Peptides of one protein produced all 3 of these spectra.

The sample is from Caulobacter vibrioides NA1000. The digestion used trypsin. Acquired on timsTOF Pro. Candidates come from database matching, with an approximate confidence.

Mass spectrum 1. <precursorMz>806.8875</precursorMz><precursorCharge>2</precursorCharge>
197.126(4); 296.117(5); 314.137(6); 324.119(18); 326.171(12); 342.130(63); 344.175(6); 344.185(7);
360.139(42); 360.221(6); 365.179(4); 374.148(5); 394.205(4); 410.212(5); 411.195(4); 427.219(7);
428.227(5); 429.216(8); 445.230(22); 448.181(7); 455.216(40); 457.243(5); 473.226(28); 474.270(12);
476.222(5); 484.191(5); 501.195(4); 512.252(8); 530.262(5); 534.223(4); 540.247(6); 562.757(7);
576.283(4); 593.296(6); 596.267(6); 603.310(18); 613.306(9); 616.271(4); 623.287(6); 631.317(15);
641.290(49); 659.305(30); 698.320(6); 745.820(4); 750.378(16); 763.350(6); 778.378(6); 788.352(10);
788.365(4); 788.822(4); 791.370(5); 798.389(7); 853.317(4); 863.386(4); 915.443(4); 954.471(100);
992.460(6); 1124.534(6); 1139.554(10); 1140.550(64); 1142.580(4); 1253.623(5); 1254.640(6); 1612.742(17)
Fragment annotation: 326.17 is internal TEL-H2O, 342.13 is b3-H2O, 344.19 is internal TEL, 360.14 is b3, 360.22 is y3, 429.22 is internal ELW, 445.23 is a4, 448.18 is internal GFEN, 455.22 is b4-H2O, 457.24 is y4-NH3, 473.23 is b4, 474.27 is y4, 530.26 is internal TELW, 576.28 is internal ELWF, 603.31 is y5, 641.29 is b5-H2O, 659.31 is b5, 750.38 is y6, 788.37 is b6-H2O, 863.39 is b7, 954.47 is y8, 992.46 is b8-H2O, 1140.55 is y9, 1253.62 is y10
Shortlist:
1. ETELWFGFENNVK (0.99)

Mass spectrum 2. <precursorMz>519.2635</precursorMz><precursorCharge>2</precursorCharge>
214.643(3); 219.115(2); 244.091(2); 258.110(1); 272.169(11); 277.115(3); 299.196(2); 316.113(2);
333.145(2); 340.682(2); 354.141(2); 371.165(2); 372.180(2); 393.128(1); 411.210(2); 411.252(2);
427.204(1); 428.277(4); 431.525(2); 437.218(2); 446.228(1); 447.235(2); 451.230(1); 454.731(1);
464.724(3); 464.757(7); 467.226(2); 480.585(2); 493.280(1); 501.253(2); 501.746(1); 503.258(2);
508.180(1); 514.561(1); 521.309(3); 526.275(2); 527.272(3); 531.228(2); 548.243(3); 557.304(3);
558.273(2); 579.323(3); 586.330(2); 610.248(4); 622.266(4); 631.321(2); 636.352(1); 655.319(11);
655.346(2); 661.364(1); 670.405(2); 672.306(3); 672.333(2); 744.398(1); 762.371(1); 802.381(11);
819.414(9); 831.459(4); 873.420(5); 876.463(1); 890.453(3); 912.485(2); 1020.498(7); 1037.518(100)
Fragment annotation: 219.12 is b2, 272.17 is y2, 411.25 is y3-NH3, 428.28 is y3, 437.22 is y7-NH3++, 526.28 is y4-NH3, 610.25 is b5, 655.32 is y5-NH3, 672.33 is y5, 802.38 is y6-NH3, 819.41 is y6, 873.42 is y7-NH3, 890.45 is y7, 1037.52 is parent
Shortlist:
1. FAFEDRPR (0.99)

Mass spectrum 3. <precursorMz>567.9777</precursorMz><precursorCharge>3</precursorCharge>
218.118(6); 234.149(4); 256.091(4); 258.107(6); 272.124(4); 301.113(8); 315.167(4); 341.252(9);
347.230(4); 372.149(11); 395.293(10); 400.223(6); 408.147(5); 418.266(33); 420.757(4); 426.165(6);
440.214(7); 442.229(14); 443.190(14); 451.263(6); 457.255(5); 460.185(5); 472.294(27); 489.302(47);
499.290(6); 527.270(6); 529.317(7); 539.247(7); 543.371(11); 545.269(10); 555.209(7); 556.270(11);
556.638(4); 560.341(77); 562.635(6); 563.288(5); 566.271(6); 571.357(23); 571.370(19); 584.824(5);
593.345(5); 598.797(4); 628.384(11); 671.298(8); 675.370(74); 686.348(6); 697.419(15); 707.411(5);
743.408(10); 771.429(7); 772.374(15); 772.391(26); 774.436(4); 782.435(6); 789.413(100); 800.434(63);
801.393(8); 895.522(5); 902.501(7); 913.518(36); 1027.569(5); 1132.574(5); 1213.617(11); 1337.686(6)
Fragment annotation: 234.15 is y2, 258.11 is internal DAA, 272.12 is internal VGD, 301.11 is internal NDA, 341.25 is b3, 347.23 is y3, 372.15 is internal NDAA, 418.27 is y4, 457.26 is b9++, 472.29 is b4, 489.30 is y5, 543.37 is a5, 560.34 is y6, 563.29 is b11-NH3++, 571.37 is b5, 598.80 is b12-NH3++, 628.38 is b6, 675.37 is y7, 743.41 is b7, 772.39 is y8-NH3, 782.44 is b8-H2O, 789.41 is y8, 800.43 is b8, 895.52 is b9-H2O, 902.50 is y9, 913.52 is b9, 1027.57 is b10, 1213.62 is b12, 1337.69 is b14-H2O
Shortlist:
1. KVLMVGDGLNDAAALSK (0.99)

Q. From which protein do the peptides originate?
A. E1-E2 cation pump ATPase fixI (fixI, A0A0H3C6P0).

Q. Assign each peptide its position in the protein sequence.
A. ETELWFGFENNVK (527-539), FAFEDRPR (542-549), KVLMVGDGLNDAAALSK (611-627).

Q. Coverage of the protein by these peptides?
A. Coverage 5% (38/724 residues).